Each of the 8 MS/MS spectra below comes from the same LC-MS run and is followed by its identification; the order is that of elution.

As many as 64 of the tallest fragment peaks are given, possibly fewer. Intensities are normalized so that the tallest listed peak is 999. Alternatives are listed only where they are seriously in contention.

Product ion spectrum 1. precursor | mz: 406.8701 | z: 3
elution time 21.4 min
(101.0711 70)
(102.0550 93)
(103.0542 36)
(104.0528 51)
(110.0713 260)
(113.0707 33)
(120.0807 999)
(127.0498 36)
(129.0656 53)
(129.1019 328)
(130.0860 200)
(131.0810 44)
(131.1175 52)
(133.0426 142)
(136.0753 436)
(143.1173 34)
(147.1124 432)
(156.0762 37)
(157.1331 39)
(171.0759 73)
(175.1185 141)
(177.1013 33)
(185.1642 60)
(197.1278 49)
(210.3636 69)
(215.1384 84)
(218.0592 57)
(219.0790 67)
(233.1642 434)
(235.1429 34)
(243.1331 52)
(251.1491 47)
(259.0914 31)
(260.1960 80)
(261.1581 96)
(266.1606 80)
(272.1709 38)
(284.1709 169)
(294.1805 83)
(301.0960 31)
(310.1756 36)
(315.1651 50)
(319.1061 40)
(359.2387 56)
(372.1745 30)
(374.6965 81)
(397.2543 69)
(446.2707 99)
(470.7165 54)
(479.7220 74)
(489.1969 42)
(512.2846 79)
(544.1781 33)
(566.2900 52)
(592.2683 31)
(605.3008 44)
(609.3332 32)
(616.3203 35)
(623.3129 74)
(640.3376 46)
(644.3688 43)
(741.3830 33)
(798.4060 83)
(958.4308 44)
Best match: FIC(cam)GTQDIHK (99%)
Precursor error: +1.8 ppm; Bonds covered: 8 of 9; Residues the ladder does not order: F1-I2
Assigned peaks: 147.1124 y1+; 284.1709 y2+; 397.2543 y3+; 512.2846 y4+; 640.3376 y5+; 741.3830 y6+; 798.4060 y7+; 958.4308 y8+; 479.7220 y8++; 261.1581 b2+; 129.1019 y1-H2O+; 130.0860 y1-NH3+; 266.1606 y2-H2O+; 623.3129 y5-NH3+; 470.7165 y8-H2O++; 233.1642 a2+; 218.0592 internal C(cam)G; 251.1491 internal IH; 301.0960 internal C(cam)GT-H2O; 319.1061 internal C(cam)GT; 101.0711 imm Q; 110.0713 imm H; 120.0807 imm F; 133.0426 imm C(cam)

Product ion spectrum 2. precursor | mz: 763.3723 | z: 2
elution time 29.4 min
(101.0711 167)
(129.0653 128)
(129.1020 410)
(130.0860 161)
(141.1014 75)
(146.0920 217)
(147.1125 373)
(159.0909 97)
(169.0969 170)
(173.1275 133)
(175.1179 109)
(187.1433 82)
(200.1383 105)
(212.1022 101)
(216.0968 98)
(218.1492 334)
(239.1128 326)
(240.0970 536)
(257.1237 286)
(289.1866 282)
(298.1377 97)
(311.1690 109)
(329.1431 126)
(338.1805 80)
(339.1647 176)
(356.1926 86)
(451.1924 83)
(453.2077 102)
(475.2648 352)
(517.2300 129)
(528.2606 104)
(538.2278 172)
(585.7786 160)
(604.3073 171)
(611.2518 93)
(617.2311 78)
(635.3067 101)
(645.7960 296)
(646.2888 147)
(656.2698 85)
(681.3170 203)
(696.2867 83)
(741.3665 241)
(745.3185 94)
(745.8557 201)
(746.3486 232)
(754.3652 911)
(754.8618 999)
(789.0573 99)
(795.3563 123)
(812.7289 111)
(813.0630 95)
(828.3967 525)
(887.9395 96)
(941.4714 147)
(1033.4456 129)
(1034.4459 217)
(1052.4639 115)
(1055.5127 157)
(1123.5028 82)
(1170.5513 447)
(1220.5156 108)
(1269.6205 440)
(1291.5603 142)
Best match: QQVDNLSHEWAAK (99%)
Precursor error: -1.3 ppm; Bonds covered: 10 of 12; Residues the ladder does not order: N5-L6
Assigned peaks: 147.1125 y1+; 218.1492 y2+; 289.1866 y3+; 475.2648 y4+; 604.3073 y5+; 741.3665 y6+; 828.3967 y7+; 528.2606 y9++; 1170.5513 y10+; 585.7786 y10++; 1269.6205 y11+; 635.3067 y11++; 257.1237 b2+; 356.1926 b3+; 129.1020 y1-H2O+; 130.0860 y1-NH3+; 200.1383 y2-H2O+; 239.1128 b2-H2O+; 240.0970 b2-NH3+; 338.1805 b3-H2O+; 339.1647 b3-NH3+; 453.2077 b4-H2O+; 681.3170 b6-NH3+; 1034.4459 b9-NH3+; 1291.5603 b11-NH3+; 645.7960 b11-H2O++; 646.2888 b11-NH3++; 101.0711 a1+; 754.3652 precursor-H2O++; 754.8618 precursor-NH3++; 329.1431 internal VDN; 159.0909 imm W

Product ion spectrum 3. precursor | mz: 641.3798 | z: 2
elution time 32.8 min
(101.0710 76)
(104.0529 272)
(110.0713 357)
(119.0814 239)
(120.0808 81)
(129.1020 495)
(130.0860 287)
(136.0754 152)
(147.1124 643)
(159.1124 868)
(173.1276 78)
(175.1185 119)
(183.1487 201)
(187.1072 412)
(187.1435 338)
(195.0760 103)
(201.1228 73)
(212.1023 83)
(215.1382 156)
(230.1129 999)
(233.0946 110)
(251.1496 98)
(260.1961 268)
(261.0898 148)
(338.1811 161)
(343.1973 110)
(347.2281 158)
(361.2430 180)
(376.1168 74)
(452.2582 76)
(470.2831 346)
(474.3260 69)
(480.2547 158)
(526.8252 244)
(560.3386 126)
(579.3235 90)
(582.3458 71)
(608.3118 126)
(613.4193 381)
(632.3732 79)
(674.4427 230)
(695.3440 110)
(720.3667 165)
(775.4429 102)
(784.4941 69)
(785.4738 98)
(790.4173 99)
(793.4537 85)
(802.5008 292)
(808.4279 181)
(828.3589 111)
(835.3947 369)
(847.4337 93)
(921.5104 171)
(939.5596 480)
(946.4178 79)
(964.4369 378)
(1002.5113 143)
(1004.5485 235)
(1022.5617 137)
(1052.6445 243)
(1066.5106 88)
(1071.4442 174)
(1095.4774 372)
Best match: TQIHQSLLTIK (99%)
Precursor error: -0.1 ppm; Bonds covered: 9 of 10; Residues the ladder does not order: T1-Q2
Assigned peaks: 147.1124 y1+; 260.1961 y2+; 361.2430 y3+; 474.3260 y4+; 674.4427 y6+; 802.5008 y7+; 939.5596 y8+; 470.2831 y8++; 1052.6445 y9+; 526.8252 y9++; 230.1129 b2+; 343.1973 b3+; 480.2547 b4+; 608.3118 b5+; 695.3440 b6+; 808.4279 b7+; 921.5104 b8+; 1022.5617 b9+; 129.1020 y1-H2O+; 130.0860 y1-NH3+; 784.4941 y7-H2O+; 785.4738 y7-NH3+; 582.3458 y10-NH3++; 212.1023 b2-H2O+; 790.4173 b7-H2O+; 452.2582 b8-H2O++; 1004.5485 b9-H2O+; 632.3732 precursor-H2O++; 173.1276 internal SL-CO; 187.1435 internal LT-CO; 201.1228 internal SL; 215.1382 internal LT; 251.1496 internal IH; 101.0710 imm Q; 110.0713 imm H

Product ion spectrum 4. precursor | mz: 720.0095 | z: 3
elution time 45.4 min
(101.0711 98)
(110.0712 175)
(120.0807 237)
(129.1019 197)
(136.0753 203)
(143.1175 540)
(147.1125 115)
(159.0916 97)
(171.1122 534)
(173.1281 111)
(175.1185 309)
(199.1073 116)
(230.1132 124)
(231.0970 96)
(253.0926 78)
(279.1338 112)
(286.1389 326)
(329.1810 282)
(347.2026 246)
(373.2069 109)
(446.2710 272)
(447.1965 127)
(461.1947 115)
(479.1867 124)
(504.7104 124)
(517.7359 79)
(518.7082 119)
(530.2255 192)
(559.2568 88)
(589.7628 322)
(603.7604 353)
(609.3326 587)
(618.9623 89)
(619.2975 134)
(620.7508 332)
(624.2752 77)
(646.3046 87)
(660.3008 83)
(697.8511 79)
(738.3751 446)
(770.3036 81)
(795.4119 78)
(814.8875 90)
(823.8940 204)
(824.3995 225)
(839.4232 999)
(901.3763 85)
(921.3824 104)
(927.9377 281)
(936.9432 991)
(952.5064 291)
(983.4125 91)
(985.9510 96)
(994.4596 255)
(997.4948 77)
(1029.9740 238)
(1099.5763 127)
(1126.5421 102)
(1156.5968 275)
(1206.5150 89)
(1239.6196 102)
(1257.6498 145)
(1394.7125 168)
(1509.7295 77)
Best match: VADPEHDHTGFLTEYVATR (99%)
Precursor error: -2.8 ppm; Bonds covered: 16 of 18; Residues the ladder does not order: P4-E5, A17-T18
Assigned peaks: 175.1185 y1+; 347.2026 y3+; 446.2710 y4+; 609.3326 y5+; 738.3751 y6+; 839.4232 y7+; 952.5064 y8+; 1099.5763 y9+; 1156.5968 y10+; 1257.6498 y11+; 1394.7125 y12+; 697.8511 y12++; 1509.7295 y13+; 823.8940 y14++; 936.9432 y16++; 994.4596 y17++; 1029.9740 y18++; 171.1122 b2+; 286.1389 b3+; 901.3763 b8+; 530.2255 b10++; 1206.5150 b11+; 603.7604 b11++; 660.3008 b12++; 814.8875 y14-H2O++; 927.9377 y16-H2O++; 985.9510 y17-NH3++; 143.1175 a2+; 231.0970 internal TE; 253.0926 internal HD; 479.1867 internal DPEH; 110.0712 imm H; 120.0807 imm F; 136.0753 imm Y; 824.3995 y14++ 13C

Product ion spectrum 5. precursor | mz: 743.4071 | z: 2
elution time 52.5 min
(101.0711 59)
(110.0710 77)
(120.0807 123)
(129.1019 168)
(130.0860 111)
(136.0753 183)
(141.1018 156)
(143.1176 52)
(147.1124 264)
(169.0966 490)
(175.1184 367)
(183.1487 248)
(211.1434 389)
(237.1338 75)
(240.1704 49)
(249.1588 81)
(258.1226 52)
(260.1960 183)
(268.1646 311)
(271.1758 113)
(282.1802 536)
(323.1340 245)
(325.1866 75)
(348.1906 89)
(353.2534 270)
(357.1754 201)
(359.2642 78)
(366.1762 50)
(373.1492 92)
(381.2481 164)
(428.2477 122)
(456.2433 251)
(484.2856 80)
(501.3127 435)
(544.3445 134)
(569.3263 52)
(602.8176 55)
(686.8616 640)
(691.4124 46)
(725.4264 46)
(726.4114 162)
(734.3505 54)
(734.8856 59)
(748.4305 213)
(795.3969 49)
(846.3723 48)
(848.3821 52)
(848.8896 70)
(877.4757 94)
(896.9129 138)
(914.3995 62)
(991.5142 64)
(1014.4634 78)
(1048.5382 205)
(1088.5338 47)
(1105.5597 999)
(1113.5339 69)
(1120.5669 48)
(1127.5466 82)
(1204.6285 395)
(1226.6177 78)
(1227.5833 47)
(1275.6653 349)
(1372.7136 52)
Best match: LPAVGGNEGFGQVIK (99%)
Precursor error: +0.6 ppm; Bonds covered: 13 of 14; Residues the ladder does not order: G11-Q12
Assigned peaks: 147.1124 y1+; 260.1960 y2+; 359.2642 y3+; 544.3445 y5+; 691.4124 y6+; 748.4305 y7+; 877.4757 y8+; 991.5142 y9+; 1048.5382 y10+; 1105.5597 y11+; 1204.6285 y12+; 602.8176 y12++; 1275.6653 y13+; 1372.7136 y14+; 686.8616 y14++; 211.1434 b2+; 282.1802 b3+; 381.2481 b4+; 795.3969 b9+; 1127.5466 b12+; 1226.6177 b13+; 129.1019 y1-H2O+; 130.0860 y1-NH3+; 1088.5338 y11-NH3+; 183.1487 a2+; 353.2534 a4+; 734.8856 precursor-NH3++; 141.1018 internal PA-CO; 169.0966 internal PA; 268.1646 internal PAV; 325.1866 internal PAVG; 101.0711 imm Q; 120.0807 imm F

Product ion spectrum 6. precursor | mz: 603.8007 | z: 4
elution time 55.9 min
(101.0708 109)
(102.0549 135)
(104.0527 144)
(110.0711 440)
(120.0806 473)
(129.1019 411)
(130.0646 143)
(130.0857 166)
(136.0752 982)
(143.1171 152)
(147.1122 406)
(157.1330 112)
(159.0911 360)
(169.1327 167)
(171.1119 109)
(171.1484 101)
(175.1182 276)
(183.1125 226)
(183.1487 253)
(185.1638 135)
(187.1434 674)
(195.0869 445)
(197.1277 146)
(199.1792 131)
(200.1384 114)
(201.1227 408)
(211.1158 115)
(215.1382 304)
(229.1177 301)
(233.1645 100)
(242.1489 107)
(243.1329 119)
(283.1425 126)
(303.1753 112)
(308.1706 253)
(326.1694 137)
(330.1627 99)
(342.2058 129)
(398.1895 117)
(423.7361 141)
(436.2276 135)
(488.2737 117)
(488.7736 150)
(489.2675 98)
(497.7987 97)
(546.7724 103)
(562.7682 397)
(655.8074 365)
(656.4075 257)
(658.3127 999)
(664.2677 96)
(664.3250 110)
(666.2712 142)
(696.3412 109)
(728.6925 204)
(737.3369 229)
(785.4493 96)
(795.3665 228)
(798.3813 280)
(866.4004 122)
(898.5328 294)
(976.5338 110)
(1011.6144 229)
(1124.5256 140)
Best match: LDPLDKGTVYWSELHPEEAGR (90%)
Precursor error: -0.8 ppm; Bonds covered: 9 of 20; Residues the ladder does not order: L1-D2, L4-V9, S12-L14, P16-E18, A19-G20
Assigned peaks: 175.1182 y1+; 303.1753 y3+; 658.3127 y6+; 795.3665 y7+; 398.1895 y7++; 1124.5256 y10+; 562.7682 y10++; 655.8074 y11++; 737.3369 y12++; 696.3412 y18+++; 728.6925 y19+++; 546.7724 y19++++; 229.1177 b2+; 326.1694 b3+; 201.1227 a2+; 215.1382 internal EL-CO; 243.1329 internal EL; 330.1627 internal SEL; 102.0549 imm E; 110.0711 imm H; 136.0752 imm Y; 159.0911 imm W

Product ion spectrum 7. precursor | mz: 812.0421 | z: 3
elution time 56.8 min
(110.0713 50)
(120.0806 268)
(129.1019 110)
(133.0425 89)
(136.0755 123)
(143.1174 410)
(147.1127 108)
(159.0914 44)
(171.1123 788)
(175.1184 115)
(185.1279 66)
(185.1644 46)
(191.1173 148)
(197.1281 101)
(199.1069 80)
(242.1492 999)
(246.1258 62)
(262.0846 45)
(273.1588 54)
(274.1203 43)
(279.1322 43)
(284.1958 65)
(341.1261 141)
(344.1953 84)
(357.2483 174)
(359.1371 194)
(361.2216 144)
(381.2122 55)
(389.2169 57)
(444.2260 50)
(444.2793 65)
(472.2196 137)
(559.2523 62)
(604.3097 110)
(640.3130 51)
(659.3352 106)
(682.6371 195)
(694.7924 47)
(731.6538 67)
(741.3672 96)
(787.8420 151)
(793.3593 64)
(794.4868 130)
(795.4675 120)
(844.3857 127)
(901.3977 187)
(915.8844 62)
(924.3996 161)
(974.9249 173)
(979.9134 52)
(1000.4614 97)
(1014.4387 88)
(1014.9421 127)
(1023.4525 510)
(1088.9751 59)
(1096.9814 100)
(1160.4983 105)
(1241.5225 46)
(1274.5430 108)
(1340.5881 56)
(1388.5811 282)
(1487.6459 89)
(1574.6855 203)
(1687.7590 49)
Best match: GIAFPTC(cam)ISVNNC(cam)VC(cam)HC(cam)SPLK (99%)
Precursor error: -0.7 ppm; Bonds covered: 18 of 20; Residues the ladder does not order: G1-I2, P19-L20
Assigned peaks: 147.1127 y1+; 357.2483 y3+; 444.2793 y4+; 604.3097 y5+; 741.3672 y6+; 901.3977 y7+; 1000.4614 y8+; 1160.4983 y9+; 1274.5430 y10+; 1388.5811 y11+; 694.7924 y11++; 1487.6459 y12+; 1574.6855 y13+; 787.8420 y13++; 1687.7590 y14+; 844.3857 y14++; 924.3996 y15++; 974.9249 y16++; 1023.4525 y17++; 1096.9814 y18++; 731.6538 y18+++; 171.1123 b2+; 242.1492 b3+; 389.2169 b4+; 129.1019 y1-H2O+; 915.8844 y15-NH3++; 1014.4387 y17-H2O++; 1014.9421 y17-NH3++; 143.1174 a2+; 361.2216 a4+; 185.1279 internal IA; 199.1069 internal PT; 246.1258 internal C(cam)I-CO; 262.0846 internal TC(cam); 274.1203 internal C(cam)I; 341.1261 internal PTC(cam)-H2O; 359.1371 internal PTC(cam); 472.2196 internal PTC(cam)I; 559.2523 internal PTC(cam)IS; 110.0713 imm H; 120.0806 imm F; 133.0425 imm C(cam)

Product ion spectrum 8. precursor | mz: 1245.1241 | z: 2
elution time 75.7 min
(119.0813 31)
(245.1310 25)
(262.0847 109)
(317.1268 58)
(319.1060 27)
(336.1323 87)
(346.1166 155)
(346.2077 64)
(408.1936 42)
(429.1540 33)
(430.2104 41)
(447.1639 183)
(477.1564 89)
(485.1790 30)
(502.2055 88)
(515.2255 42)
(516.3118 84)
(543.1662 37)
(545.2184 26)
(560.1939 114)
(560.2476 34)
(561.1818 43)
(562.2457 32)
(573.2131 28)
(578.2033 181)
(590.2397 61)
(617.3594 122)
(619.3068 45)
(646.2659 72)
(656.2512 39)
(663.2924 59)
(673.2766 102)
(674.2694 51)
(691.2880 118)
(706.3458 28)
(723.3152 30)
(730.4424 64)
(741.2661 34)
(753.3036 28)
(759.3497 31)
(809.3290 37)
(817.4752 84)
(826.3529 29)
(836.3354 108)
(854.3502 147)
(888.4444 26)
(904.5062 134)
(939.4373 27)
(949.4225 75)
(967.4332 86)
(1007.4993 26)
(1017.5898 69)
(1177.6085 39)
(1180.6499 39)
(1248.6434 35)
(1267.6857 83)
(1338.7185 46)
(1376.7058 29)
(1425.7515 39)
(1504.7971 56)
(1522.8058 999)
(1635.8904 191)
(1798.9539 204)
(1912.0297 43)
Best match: TC(cam)GQMIYLPSASYLSSLTGLAQK (99%)
Precursor error: -0.2 ppm; Bonds covered: 18 of 22; Residues the ladder does not order: T1-C2, G19-L20, A21-K23
Assigned peaks: 346.2077 y3+; 516.3118 y5+; 617.3594 y6+; 730.4424 y7+; 817.4752 y8+; 904.5062 y9+; 1017.5898 y10+; 1180.6499 y11+; 1267.6857 y12+; 1338.7185 y13+; 1425.7515 y14+; 1522.8058 y15+; 1635.8904 y16+; 1798.9539 y17+; 1912.0297 y18+; 262.0847 b2+; 319.1060 b3+; 447.1639 b4+; 578.2033 b5+; 691.2880 b6+; 854.3502 b7+; 967.4332 b8+; 1504.7971 y15-H2O+; 429.1540 b4-H2O+; 560.1939 b5-H2O+; 561.1818 b5-NH3+; 673.2766 b6-H2O+; 836.3354 b7-H2O+; 949.4225 b8-H2O+; 663.2924 a6+; 826.3529 a7+; 939.4373 a8+; 245.1310 internal MI; 317.1268 internal GQM; 346.1166 internal C(cam)GQ; 408.1936 internal MIY; 430.2104 internal GQMI; 477.1564 internal C(cam)GQM; 619.3068 internal PSASYL

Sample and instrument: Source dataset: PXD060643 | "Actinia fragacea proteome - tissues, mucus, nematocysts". This sample is of Actinia fragacea origin. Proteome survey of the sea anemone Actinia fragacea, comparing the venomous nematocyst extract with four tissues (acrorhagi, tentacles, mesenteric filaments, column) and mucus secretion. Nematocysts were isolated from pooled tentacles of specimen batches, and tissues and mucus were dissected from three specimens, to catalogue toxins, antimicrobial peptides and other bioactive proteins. Recorded for this sample: material: nematocysts; extract: SDT buffer protein extract, trypsin digest. Enzyme used for proteolysis: trypsin. Spectra were acquired on Q Exactive HF.